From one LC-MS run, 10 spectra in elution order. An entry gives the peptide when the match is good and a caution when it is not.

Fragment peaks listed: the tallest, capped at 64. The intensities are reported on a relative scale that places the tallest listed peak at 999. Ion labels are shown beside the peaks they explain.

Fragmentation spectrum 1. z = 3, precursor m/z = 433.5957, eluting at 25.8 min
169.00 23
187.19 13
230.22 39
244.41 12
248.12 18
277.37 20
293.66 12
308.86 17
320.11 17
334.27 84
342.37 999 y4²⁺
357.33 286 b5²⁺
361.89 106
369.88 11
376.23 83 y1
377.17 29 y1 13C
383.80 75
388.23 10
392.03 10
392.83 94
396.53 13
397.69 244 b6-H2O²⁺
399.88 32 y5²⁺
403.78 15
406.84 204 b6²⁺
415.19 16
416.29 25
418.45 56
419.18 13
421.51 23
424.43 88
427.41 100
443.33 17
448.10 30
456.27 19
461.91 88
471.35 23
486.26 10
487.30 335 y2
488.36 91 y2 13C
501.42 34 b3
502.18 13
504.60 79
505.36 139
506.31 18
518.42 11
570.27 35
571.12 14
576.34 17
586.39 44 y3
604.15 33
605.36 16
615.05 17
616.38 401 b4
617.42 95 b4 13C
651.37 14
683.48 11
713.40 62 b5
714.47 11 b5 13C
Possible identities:
- [TMT6plex]-GTLDPVE[Dehydrated]K[TMT6plex] - 0.75
Observed mass: 1297.765 Da

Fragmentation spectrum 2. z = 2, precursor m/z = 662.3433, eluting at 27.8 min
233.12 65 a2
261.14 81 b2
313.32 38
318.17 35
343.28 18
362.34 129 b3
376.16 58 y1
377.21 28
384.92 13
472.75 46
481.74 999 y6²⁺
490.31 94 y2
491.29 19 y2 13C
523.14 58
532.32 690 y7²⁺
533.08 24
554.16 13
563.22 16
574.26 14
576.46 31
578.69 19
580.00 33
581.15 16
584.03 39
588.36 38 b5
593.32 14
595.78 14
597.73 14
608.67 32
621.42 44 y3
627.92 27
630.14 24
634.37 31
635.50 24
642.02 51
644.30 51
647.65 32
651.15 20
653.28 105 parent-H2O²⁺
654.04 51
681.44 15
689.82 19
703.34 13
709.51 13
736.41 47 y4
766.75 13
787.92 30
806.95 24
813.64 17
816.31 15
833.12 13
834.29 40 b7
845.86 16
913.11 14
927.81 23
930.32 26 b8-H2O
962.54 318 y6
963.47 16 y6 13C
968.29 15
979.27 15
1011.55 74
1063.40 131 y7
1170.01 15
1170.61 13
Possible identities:
- FITPEDMNK[TMT6plex] - 0.99
Share of listed intensity explained: 71%
Source protein: Heat shock 70 kDa protein 4L (Hspa4l, P48722)
Species: Mus musculus
Observed mass: 1322.672 Da
Order taken from the database: F1-I2, P4-E5

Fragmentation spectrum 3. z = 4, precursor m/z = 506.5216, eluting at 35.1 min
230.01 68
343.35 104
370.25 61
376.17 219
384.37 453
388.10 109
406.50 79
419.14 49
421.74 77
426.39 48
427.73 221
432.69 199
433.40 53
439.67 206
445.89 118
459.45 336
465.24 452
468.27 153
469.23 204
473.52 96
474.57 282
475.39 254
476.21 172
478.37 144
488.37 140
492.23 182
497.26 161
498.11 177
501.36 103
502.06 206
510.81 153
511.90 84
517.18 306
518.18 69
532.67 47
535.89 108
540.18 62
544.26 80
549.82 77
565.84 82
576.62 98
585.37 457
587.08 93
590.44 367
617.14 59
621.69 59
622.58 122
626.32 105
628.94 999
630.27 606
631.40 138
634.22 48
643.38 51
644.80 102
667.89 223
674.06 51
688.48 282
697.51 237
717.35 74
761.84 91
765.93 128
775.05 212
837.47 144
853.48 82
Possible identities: unassigned
Observed mass: 2022.057 Da

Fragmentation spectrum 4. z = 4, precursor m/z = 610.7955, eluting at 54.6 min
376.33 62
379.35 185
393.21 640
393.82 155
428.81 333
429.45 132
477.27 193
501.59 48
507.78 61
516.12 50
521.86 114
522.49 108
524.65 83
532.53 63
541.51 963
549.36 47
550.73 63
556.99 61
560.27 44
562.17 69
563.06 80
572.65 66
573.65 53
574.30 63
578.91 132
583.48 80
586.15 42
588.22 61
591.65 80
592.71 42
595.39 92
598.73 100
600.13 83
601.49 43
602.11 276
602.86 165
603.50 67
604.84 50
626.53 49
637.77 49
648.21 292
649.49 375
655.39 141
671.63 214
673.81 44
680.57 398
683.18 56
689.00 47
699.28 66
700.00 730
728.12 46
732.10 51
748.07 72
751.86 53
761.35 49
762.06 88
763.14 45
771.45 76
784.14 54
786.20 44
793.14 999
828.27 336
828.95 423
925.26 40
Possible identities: no reliable match
Observed mass: 2439.153 Da

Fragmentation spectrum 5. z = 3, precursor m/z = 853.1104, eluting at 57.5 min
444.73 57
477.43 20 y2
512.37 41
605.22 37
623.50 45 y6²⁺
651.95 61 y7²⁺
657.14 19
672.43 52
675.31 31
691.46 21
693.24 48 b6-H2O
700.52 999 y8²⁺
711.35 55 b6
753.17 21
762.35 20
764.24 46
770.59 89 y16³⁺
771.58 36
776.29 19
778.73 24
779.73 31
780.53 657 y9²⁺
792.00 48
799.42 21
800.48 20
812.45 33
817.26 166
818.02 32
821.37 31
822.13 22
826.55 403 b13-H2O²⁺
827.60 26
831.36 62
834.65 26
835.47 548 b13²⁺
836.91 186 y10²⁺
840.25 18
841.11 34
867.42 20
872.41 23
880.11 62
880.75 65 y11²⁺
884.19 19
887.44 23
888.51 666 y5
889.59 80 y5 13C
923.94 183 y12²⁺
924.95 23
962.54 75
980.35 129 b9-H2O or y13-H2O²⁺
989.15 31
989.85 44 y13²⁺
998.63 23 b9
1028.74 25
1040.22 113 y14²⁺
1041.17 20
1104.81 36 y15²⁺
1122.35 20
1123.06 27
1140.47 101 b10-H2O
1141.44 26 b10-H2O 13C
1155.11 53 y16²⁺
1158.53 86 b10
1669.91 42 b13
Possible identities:
- TFTETMSSLC[Carbamidomethyl]PGK[TMT6plex]PWQTK[TMT6plex] - 0.99
Share of listed intensity explained: 78%
Source protein: MYG1 exonuclease (Myg1, Q9JK81)
Species: Mus musculus
Observed mass: 2556.309 Da
Order taken from the database: T1-F2, P14-Q16, T17-K18

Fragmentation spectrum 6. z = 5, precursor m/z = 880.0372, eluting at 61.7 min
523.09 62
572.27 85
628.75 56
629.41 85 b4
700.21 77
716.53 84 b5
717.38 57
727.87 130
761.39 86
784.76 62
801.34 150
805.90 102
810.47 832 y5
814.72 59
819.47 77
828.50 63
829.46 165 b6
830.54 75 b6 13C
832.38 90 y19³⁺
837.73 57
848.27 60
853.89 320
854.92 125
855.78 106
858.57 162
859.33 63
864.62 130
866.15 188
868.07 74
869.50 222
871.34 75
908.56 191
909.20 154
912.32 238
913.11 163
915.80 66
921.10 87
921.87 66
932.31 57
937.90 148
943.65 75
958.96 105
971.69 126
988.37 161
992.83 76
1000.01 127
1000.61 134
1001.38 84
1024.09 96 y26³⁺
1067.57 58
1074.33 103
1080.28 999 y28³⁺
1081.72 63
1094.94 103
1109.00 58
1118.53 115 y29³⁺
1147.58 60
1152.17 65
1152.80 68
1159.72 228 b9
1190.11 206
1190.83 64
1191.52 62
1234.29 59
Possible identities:
- [TMT6plex]-VNDASINTDPAASTSASAVDVK[TMT6plex]PAASC[Carbamidomethyl]AETGFDMSTK[TMT6plex] plus a sodium ion in place of a proton (+21.982 Da), site not determined - 0.40
Observed mass: 4395.150 Da

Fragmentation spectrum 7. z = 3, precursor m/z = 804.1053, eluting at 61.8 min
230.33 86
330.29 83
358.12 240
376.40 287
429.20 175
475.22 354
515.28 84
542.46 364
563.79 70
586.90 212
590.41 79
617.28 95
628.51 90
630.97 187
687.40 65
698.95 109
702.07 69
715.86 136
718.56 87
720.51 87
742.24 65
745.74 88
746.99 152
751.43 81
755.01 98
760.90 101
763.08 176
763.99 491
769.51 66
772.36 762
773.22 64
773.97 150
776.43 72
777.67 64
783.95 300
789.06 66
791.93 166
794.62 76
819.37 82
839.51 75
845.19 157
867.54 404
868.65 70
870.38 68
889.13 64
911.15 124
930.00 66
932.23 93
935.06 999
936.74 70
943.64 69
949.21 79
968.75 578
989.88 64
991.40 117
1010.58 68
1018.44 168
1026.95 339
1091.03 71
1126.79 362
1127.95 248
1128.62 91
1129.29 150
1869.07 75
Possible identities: no reliable match
Observed mass: 2409.294 Da

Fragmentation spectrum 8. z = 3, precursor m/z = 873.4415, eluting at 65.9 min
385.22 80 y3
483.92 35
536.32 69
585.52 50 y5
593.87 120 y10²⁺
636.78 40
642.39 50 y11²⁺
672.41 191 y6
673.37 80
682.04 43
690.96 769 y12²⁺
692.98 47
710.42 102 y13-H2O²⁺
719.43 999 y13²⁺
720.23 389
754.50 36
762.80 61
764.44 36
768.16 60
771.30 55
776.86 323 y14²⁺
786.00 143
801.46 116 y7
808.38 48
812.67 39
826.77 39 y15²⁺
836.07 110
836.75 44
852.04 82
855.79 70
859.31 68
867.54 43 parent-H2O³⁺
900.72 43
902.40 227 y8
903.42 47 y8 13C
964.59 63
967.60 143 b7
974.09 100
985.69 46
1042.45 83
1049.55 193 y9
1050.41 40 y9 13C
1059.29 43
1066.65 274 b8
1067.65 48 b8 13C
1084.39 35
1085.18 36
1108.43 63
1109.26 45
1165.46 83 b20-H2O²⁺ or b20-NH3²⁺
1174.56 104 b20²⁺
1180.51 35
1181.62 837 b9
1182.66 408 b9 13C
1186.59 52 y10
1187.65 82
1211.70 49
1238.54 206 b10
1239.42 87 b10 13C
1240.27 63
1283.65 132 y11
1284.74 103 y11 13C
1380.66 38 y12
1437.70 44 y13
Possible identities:
- [TMT6plex]-GSEGLYMVN[Deamidated]GPPHFTESTVLPR - 0.99
Share of listed intensity explained: 72%
Source protein: Eukaryotic translation initiation factor 2A (Eif2a, Q8BJW6)
Species: Mus musculus
Observed mass: 2617.303 Da
Order taken from the database: G1-M7, T18-V19, P21-R22

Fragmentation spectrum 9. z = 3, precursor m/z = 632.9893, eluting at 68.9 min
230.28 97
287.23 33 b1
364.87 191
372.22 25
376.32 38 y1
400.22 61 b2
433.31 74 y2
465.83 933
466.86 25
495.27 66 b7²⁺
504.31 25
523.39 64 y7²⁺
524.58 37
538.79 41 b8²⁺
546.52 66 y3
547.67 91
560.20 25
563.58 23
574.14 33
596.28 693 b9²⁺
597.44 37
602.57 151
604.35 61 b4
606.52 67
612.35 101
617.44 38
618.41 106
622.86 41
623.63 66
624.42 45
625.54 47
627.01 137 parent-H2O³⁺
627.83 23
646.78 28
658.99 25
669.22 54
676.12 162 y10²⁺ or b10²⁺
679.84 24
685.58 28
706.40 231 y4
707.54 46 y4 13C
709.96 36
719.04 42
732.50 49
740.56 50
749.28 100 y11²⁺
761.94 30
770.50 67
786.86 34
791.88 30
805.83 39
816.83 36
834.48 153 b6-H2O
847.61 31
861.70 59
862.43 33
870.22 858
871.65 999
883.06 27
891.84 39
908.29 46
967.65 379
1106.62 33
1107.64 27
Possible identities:
- [TMT6plex]-GIFGFTDSDC[Carbamidomethyl]IGK[TMT6plex], carrying a sodium ion in place of a proton (+21.982 Da) at an undetermined site - 0.90
Observed mass: 1895.946 Da

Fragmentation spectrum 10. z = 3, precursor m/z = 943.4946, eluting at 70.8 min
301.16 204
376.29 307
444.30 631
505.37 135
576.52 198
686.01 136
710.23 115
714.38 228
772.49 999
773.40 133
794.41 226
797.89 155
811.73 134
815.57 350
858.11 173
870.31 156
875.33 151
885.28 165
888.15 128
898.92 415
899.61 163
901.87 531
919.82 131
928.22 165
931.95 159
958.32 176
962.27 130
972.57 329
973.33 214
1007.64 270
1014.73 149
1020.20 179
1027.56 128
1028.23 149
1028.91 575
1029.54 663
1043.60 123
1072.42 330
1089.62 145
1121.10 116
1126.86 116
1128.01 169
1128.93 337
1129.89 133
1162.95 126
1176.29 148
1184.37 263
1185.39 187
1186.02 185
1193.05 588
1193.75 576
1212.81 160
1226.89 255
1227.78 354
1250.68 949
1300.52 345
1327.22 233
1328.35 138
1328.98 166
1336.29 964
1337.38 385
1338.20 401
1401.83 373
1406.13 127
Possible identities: no confident match
Observed mass: 2827.462 Da

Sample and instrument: The study's record names Homo sapiens and Mus musculus. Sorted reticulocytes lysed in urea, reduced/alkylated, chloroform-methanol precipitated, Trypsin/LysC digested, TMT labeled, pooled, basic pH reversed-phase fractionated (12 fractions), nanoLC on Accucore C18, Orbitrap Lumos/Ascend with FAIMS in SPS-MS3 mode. enzyme=trypsin. The method of fragmentation was CID. The fragment scans are low resolution (about ±0.5 m/z).